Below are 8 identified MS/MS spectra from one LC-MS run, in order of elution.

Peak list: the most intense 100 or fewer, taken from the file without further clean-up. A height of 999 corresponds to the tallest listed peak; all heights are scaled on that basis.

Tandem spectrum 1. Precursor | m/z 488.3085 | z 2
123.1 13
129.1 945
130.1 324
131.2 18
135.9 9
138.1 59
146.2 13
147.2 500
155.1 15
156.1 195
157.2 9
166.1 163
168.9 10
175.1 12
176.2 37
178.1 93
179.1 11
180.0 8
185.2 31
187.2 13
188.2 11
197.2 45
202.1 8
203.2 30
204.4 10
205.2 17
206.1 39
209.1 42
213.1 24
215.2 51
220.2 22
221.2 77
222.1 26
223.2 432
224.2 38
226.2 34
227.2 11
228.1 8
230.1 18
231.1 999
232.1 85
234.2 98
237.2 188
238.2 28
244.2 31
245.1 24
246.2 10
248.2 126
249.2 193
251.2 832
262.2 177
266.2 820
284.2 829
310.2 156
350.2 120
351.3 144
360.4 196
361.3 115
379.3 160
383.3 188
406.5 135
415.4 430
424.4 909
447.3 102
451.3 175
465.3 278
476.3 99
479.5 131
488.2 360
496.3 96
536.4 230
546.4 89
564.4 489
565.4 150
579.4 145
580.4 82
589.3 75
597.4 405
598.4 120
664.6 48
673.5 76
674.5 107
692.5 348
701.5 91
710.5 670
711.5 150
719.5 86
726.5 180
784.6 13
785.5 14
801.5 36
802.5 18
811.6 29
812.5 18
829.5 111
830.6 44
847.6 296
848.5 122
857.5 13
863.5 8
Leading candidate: KHLTLVHK
Est. probability: 0.99
Explained intensity: 51%
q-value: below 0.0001
Peak assignments: 147.2 y1, 284.2 y2, 383.3 y3, 496.3 y4, 597.4 y5, 710.5 y6, 847.6 y7, 424.4 y7++, 266.2 b2, 379.3 b3, 692.5 b6, 829.5 b7, 129.1 y1-H2O, 579.4 y5-H2O, 248.2 b2-H2O, 249.2 b2-NH3, 674.5 b6-H2O, 811.6 b7-H2O, 351.3 a3, 664.6 a6, 801.5 a7, 415.4 b7++ or y7-H2O++, 479.5 precursor-H2O++, 598.4 y5 iso1, 711.5 y6 iso1, 848.5 y7 iso1

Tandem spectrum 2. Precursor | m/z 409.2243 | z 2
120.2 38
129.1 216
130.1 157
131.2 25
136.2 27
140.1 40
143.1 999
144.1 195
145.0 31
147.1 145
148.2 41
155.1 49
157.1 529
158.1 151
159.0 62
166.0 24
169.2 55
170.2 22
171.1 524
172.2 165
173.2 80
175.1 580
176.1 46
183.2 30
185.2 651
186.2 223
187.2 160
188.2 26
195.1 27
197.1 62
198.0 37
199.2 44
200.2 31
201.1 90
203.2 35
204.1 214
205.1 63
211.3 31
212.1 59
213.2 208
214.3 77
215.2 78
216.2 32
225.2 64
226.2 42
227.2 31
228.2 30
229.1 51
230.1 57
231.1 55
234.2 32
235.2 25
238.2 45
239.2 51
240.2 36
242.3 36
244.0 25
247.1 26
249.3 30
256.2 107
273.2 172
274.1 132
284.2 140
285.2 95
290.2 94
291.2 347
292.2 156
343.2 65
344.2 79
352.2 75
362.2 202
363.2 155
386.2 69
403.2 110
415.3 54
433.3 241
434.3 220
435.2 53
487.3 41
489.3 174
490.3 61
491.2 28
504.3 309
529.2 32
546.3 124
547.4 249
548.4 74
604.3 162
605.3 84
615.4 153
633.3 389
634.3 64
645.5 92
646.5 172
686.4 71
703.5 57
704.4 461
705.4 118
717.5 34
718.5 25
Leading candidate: LAETLDR
Est. probability: 0.99
Explained intensity: 30%
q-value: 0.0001
Peak assignments: 175.1 y1, 290.2 y2, 403.2 y3, 504.3 y4, 633.3 y5, 704.4 y6, 185.2 b2, 415.3 b4, 273.2 y2-NH3, 386.2 y3-NH3, 487.3 y4-NH3, 157.1 a2 or y1-H2O, 615.4 y5-H2O or a6, 634.3 y5 iso1, 705.4 y6 iso1

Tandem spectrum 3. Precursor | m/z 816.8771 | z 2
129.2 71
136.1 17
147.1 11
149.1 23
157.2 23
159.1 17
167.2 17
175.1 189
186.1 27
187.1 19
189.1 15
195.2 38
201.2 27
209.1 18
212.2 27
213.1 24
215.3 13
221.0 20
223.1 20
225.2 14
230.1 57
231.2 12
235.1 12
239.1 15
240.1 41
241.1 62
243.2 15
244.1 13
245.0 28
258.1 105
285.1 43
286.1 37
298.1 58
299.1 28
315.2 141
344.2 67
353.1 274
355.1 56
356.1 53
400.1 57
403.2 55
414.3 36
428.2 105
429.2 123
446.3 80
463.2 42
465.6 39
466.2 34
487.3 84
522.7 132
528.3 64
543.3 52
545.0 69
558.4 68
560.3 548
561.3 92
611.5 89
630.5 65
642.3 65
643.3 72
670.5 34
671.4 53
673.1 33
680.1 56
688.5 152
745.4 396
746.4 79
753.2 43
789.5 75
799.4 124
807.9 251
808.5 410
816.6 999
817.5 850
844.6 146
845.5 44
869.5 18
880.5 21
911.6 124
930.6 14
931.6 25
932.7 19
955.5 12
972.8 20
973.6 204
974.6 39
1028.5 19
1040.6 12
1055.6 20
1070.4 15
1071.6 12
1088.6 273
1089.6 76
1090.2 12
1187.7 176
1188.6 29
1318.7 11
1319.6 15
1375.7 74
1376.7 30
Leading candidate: QEGMVDEVGKPC(+57.02)GAR
Est. probability: 0.99
Explained intensity: 48%
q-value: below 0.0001
Peak assignments: 175.1 y1, 463.2 y4, 560.3 y5, 745.4 y7, 844.6 y8, 973.6 y9, 487.3 y9++, 1088.6 y10, 545.0 y10++, 1187.7 y11, 1318.7 y12, 1375.7 y13, 258.1 b2, 315.2 b3, 446.3 b4, 789.5 b7, 157.2 y1-H2O, 543.3 y5-NH3, 670.5 y6-H2O, 671.4 y6-NH3, 955.5 y9-H2O, 241.1 b2-NH3, 298.1 b3-NH3, 428.2 b4-H2O, 429.2 b4-NH3, 528.3 b5-NH3, 642.3 b6-H2O, 643.3 b6-NH3, 1055.6 b10-H2O, 230.1 a2, 688.5 y6 or y13++, 807.9 precursor-H2O++, 561.3 y5 iso1, 746.4 y7 iso1, 845.5 y8 iso1, 974.6 y9 iso1, 1089.6 y10 iso1, 1188.6 y11 iso1, 1376.7 y13 iso1

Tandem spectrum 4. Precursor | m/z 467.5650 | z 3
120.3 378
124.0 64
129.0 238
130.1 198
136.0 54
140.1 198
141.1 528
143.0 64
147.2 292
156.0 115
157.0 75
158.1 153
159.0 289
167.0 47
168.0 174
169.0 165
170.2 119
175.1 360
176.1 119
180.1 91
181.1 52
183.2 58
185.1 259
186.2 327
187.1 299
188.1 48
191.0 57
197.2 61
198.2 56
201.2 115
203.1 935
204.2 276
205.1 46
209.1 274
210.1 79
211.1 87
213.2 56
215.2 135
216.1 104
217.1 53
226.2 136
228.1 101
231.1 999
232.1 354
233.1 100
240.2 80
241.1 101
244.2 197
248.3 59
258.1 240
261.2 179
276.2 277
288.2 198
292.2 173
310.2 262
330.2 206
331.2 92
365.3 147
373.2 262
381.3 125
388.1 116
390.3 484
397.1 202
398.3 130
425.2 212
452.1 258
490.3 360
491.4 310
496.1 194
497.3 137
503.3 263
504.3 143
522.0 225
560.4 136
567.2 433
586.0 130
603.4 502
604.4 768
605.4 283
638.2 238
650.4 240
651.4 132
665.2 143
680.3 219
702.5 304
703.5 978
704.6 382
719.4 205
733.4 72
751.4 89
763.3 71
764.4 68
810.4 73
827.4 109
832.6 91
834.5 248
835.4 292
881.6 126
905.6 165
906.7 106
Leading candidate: HATPIADYDELR
Est. probability: 0.90
Explained intensity: 8%
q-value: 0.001
Peak assignments: 175.1 y1, 288.2 y2, 810.4 y6, 209.1 b2, 310.2 b3, 158.1 y1-NH3, 191.0 b2-H2O, 292.2 b3-H2O, 136.0 Y immonium

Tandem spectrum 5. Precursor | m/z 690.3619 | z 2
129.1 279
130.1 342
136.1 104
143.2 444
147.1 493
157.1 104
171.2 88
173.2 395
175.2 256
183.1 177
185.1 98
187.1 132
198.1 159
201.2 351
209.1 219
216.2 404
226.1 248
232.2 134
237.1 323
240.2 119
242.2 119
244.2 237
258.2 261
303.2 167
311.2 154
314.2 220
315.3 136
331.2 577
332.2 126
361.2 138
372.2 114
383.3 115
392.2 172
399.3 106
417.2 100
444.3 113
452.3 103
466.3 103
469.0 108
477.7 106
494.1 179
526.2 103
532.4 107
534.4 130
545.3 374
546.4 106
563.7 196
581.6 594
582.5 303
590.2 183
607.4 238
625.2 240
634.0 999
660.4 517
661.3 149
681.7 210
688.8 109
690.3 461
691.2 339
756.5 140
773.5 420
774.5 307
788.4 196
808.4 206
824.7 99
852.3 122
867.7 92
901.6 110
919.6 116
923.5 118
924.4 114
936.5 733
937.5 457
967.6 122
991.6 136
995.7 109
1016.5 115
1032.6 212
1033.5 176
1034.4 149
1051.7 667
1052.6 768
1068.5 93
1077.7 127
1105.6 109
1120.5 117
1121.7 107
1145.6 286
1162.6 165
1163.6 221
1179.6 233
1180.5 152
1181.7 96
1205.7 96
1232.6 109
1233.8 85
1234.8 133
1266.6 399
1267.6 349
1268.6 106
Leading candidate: ISQDYIDRLEK
Est. probability: 0.99
Explained intensity: 41%
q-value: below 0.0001
Peak assignments: 147.1 y1, 545.3 y4, 660.4 y5, 773.5 y6, 936.5 y7, 469.0 y7++, 1051.7 y8, 1179.6 y9, 1266.6 y10, 634.0 y10++, 201.2 b2, 444.3 b4, 607.4 b5, 991.6 b8, 129.1 y1-H2O, 130.1 y1-NH3, 258.2 y2-H2O, 919.6 y7-NH3, 1162.6 y9-NH3, 183.1 b2-H2O, 311.2 b3-H2O, 173.2 a2, 681.7 precursor-H2O++, 136.1 Y immonium, 546.4 y4 iso1, 661.3 y5 iso1, 937.5 y7 iso1, 1180.5 y9 iso1, 1267.6 y10 iso1

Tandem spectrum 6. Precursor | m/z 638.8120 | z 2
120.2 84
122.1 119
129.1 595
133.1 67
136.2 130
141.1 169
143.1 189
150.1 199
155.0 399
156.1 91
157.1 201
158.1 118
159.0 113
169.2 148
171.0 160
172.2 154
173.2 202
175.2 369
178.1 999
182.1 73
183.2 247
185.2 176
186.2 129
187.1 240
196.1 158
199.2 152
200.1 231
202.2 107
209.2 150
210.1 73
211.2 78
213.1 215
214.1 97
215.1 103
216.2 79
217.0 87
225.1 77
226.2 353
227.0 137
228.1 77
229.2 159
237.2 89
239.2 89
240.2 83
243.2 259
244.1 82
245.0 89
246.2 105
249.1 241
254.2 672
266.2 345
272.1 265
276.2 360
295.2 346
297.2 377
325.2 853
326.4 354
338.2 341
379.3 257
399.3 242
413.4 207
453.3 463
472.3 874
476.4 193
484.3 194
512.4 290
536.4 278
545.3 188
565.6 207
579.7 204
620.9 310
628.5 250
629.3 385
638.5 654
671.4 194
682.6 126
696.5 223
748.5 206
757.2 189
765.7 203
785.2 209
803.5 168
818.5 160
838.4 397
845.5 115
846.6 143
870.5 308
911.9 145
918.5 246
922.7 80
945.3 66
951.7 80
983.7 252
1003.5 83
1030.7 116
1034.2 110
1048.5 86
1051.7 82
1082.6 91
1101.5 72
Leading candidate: IDPIAAGGEDYR
Est. probability: 0.90
Explained intensity: 12%
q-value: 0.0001
Peak assignments: 175.2 y1, 338.2 y2, 453.3 y3, 696.5 y6, 838.4 y8, 951.7 y9, 476.4 y9++, 1048.5 y10, 229.2 b2, 157.1 y1-H2O, 211.2 b2-H2O, 136.2 Y immonium

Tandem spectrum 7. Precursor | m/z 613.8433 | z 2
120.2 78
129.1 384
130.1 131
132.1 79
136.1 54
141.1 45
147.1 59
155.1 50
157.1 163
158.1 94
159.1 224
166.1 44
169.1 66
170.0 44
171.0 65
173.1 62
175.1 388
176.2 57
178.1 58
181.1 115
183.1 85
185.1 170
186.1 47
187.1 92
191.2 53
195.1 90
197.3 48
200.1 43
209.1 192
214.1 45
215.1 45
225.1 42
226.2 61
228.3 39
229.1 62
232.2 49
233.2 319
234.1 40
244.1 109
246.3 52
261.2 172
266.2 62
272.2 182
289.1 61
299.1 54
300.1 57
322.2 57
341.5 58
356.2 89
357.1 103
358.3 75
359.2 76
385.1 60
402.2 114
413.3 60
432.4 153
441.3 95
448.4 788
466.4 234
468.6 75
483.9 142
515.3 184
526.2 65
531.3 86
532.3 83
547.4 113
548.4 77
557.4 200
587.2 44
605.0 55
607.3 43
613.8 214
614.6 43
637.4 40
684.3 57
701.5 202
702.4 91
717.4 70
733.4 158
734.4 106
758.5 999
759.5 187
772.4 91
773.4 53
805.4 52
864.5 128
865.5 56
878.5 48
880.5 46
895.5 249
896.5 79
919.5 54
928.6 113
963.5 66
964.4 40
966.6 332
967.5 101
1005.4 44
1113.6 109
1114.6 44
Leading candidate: IFAHGWLLNR
Est. probability: 0.99
Explained intensity: 48%
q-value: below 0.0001
Peak assignments: 175.1 y1, 289.1 y2, 402.2 y3, 515.3 y4, 701.5 y5, 758.5 y6, 895.5 y7, 448.4 y7++, 966.6 y8, 483.9 y8++, 1113.6 y9, 557.4 y9++, 261.2 b2, 157.1 y1-H2O, 272.2 y2-NH3, 878.5 y7-NH3, 233.2 a2, 441.3 a4, 120.2 F immonium, 159.1 W immonium, 702.4 y5 iso1, 759.5 y6 iso1, 896.5 y7 iso1, 967.5 y8 iso1, 1114.6 y9 iso1

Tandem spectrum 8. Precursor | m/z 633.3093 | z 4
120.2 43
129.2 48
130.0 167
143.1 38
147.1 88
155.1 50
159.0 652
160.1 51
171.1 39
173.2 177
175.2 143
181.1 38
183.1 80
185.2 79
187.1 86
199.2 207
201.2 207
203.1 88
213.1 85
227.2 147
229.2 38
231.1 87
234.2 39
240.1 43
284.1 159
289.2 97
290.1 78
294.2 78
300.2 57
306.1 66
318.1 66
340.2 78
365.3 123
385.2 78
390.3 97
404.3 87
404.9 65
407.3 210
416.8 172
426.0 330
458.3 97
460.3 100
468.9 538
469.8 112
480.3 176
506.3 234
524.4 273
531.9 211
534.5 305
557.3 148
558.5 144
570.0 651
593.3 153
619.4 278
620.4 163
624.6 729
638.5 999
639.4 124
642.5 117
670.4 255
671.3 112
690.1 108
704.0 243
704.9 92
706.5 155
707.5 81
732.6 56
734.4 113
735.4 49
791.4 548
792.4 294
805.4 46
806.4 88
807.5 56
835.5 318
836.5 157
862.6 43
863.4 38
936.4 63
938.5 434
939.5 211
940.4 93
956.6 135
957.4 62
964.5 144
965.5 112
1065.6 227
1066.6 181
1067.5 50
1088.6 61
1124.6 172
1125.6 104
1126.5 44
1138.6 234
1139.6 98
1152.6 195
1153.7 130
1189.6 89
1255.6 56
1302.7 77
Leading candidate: RAETVLHEMAHMWFGDLVTMR
Est. probability: 0.99
Explained intensity: 52%
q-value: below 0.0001
Peak assignments: 175.2 y1, 306.1 y2, 407.3 y3, 506.3 y4, 619.4 y5, 734.4 y6, 791.4 y7, 938.5 y8, 1124.6 y9, 1255.6 y10, 732.6 y12++, 862.6 y14++, 458.3 b4, 557.3 b5, 670.4 b6, 807.5 b7, 404.3 b7++, 936.4 b8, 468.9 b8++, 534.5 b9++, 1138.6 b10, 570.0 b10++, 638.5 b11++, 426.0 b11+++, 704.0 b12++, 956.6 b16++, 289.2 y2-NH3, 340.2 b3-NH3, 129.2 a1, 120.2 F immonium, 159.0 W immonium, 671.3 b6 iso1, 735.4 y6 iso1, 792.4 y7 iso1, 939.5 y8 iso1, 1125.6 y9 iso1, 1139.6 b10 iso1

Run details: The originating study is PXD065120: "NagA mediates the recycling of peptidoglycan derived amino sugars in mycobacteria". The biological source of the sample is Mycolicibacterium smegmatis. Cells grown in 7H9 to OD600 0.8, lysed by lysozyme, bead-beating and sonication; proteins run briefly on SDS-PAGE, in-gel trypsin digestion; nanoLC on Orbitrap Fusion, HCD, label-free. The sample: material: whole cells; medium: Middlebrook 7H9; time: mid-exponential phase (OD600 0.8); genotype: wild type. Cleaved with trypsin. The instrument was Orbitrap Fusion. Fragments were measured at unit resolution, so match them within 0.5 m/z.